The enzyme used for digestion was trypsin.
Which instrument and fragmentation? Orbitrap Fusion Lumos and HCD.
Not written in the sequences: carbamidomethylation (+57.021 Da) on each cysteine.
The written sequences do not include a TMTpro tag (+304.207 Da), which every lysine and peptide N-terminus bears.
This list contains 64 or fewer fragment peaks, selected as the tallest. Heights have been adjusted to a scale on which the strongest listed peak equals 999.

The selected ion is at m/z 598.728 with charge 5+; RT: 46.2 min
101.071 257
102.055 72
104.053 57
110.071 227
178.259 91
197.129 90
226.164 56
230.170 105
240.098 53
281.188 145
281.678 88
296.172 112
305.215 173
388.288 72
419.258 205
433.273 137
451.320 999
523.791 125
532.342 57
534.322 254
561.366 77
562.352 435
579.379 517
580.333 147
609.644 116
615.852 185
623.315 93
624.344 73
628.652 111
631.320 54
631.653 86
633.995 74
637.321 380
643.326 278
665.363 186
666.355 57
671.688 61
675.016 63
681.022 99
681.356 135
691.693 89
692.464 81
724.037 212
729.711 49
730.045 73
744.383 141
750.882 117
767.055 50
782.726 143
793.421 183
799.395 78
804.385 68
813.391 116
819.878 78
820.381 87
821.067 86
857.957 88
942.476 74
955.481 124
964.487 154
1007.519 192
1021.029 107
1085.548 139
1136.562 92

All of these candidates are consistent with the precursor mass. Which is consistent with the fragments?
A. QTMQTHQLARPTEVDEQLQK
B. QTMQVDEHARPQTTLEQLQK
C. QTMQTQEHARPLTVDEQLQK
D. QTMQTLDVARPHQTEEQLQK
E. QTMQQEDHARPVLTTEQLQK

(B)
Matching b and y ions: 13 for A, 18 for B, 13 for C, 12 for D and 12 for E.

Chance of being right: 99%
Ions assigned:
451.320 → y1+
226.164 → y1++
579.379 → y2+
692.464 → y3+
433.273 → b1+
534.322 → b2+
665.363 → b3+
793.421 → b4+
1007.519 → b6+
1136.562 → b7+
750.882 → b10++
609.644 → b13+++
964.487 → b14++
643.326 → b14+++
1021.029 → b15++
681.022 → b15+++
1085.548 → b16++
724.037 → b16+++
561.366 → y2-H2O+
562.352 → y2-NH3+
281.678 → y2-NH3++
955.481 → b14-H2O++
101.071 → imm. Q
102.055 → imm. E
104.053 → imm. M
110.071 → imm. H
305.215 → whole tag
681.356 → b15+++ 13C